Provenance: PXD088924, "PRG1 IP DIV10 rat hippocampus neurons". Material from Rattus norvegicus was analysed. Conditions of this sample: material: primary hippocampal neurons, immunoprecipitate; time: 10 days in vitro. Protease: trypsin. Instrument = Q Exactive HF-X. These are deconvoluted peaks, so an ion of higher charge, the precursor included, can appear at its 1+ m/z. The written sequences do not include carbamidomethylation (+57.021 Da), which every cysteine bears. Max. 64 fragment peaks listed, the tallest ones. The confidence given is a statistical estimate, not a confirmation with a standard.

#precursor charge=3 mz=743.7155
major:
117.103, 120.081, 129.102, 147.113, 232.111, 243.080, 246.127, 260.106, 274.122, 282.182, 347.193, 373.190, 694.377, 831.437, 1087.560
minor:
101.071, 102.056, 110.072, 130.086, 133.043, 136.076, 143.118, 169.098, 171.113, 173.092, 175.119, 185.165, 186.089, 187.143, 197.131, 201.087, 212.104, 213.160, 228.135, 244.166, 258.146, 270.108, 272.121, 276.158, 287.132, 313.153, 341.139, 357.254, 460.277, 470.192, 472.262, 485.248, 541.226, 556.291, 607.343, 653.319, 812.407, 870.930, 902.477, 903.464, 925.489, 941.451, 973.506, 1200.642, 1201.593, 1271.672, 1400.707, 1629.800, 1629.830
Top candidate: VCLVQGTAEALNAAHSFIAEK (prob. 0.99)
Molecular formula: C97H157N27O31S | Calculated monoisotopic mass: 2228.1260 Da | Precursor error: -0.6 ppm | Share of listed intensity explained: 71% | Cleavages seen: 17 of 20 | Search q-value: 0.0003 | Source protein: NOVA alternative splicing regulator 2 (Nova2, F1M4H5) | Location: 146-166 | Taxon: Rattus norvegicus | Measured neutral mass: 2228.125 Da
Fragment annotation: 101.071 -> imm Q | 102.056 -> imm E | 110.072 -> imm H | 120.081 -> imm F | 129.102 -> y1-H2O | 130.086 -> y1-NH3 | 133.043 -> imm C(cam) | 147.113 -> y1 | 173.092 -> internal TA | 185.165 -> internal LV-CO | 186.089 -> internal QG | 201.087 -> internal AE | 213.160 -> internal LV | 228.135 -> internal VQ | 232.111 -> a2 | 246.127 -> internal CL-CO | 258.146 -> y2-H2O | 260.106 -> b2 | 274.122 -> internal CL | 276.158 -> y2 | 347.193 -> y3 | 373.190 -> b3 | 460.277 -> y4 | 472.262 -> b4 | 485.248 -> internal HSFI | 607.343 -> y5 | 694.377 -> y6 | 812.407 -> b8-NH3 | 831.437 -> y7 | 870.930 -> y17-NH3 2+ | 902.477 -> y8 | 941.451 -> b9-NH3 | 973.506 -> y9 | 1087.560 -> y10 | 1200.642 -> y11 | 1271.672 -> y12 | 1400.707 -> y13 | 1629.830 -> y16